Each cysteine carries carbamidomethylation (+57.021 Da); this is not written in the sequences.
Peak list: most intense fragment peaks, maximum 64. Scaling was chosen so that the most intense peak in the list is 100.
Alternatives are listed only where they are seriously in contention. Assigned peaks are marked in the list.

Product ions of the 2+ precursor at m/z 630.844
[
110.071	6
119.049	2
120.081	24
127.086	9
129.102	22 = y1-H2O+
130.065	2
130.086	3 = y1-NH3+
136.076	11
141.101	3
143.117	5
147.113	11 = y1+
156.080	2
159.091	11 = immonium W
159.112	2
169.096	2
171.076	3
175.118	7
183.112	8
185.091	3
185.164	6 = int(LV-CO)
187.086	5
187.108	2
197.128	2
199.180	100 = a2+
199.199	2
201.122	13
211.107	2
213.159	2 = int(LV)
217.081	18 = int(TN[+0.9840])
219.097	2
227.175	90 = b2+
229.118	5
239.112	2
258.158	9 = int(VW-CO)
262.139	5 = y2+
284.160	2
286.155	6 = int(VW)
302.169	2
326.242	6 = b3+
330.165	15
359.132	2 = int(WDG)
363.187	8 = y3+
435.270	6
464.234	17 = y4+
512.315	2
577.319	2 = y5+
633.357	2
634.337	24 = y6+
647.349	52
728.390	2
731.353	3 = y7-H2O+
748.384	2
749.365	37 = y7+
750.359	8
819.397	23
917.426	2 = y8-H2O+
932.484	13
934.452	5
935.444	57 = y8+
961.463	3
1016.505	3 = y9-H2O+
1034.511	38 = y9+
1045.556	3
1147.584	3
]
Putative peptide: LLVWDGLTTN[+0.9840]K [very strong, 99%]
Elemental formula: C58H93N13O18
Theoretical neutral mass: 1259.6762 Da
Explained intensity: 64%
Bonds covered: 9 of 10
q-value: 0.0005
Source protein: Guanine nucleotide-binding protein subunit beta (gpbA, P36408)
Location: 86-96
Protein's organism: Dictyostelium discoideum
Observed mass: 1259.673 Da
Order taken from the database: none

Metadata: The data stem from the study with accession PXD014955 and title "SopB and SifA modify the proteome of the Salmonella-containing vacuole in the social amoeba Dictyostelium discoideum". Species listed for the study: Dictyostelium discoideum and Salmonella enterica subsp. enterica serovar Typhimurium str. 14028S. The sample: fraction: gel slice 7. The proteins underwent trypsin digestion. Acquisition: HCD on Q Exactive.